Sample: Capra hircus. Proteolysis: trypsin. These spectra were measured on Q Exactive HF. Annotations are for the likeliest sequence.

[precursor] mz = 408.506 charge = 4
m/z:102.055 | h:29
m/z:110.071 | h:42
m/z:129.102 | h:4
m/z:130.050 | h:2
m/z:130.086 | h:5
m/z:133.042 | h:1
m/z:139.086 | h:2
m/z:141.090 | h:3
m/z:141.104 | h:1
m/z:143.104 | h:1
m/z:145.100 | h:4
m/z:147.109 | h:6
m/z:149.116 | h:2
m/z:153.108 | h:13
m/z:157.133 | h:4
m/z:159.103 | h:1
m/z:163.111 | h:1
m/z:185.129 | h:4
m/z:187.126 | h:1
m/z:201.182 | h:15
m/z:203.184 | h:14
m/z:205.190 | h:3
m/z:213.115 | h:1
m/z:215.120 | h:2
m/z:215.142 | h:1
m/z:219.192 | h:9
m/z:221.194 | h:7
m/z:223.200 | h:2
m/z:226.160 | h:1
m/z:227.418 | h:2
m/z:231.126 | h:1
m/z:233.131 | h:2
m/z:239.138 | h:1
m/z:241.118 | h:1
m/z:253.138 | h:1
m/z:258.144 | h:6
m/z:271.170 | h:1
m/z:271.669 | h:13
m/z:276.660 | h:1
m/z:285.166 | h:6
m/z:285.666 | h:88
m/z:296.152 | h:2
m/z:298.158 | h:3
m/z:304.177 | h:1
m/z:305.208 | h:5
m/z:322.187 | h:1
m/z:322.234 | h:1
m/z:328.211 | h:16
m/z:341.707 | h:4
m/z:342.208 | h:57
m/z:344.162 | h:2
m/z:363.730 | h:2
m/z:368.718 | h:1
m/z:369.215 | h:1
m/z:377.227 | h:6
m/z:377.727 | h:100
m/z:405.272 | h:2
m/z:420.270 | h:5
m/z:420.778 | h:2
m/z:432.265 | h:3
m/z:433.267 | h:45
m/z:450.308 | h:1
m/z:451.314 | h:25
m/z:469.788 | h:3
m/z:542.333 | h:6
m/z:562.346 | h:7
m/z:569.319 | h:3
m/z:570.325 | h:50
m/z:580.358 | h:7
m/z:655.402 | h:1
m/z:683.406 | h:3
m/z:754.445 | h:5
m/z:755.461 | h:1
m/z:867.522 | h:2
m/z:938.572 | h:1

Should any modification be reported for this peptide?
Yes. Modification entry: an iTRAQ 8-plex tag on the N-terminus and an iTRAQ 8-plex tag on K9.

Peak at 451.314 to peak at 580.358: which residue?
The interval measures 129.044 and matches glutamate (E), residue mass 129.043.

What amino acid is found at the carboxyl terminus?
Lysine (K).

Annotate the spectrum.
  451.314 y1 +K[iTRAQ8plex]
  226.160 y1^2+
  580.358 y2 +E
  433.267 b1 +[iTRAQ8plex]-Q
  570.325 b2 +H
  285.666 b2^2+
  683.406 b3 +I
  342.208 b3^2+
  754.445 b4 +A
  377.727 b4^2+
  867.522 b5 +L
  938.572 b6 +A
  469.788 b6^2+
  562.346 y2-H2O
  276.660 b2-H2O^2+
  368.718 b4-H2O^2+
  369.215 b4-NH3^2+
  405.272 a1
  542.333 a2
  322.187 int HIA
  102.055 imm(E)
  110.071 imm(H)
  305.208 intact tag

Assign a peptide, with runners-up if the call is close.
[iTRAQ8plex]-QHIALALEK[iTRAQ8plex]
Match probability: 0.99
Alternatives: n/a

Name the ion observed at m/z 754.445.
mz=754.445; ion=b4; description=the first 4 residues (QHIA), charge 1+

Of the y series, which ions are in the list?
y1 and y2.

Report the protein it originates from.
MICOS complex subunit MIC60 (IMMT, A0A452G707), residues 476 to 484 (other genes whose proteins hold it: 4).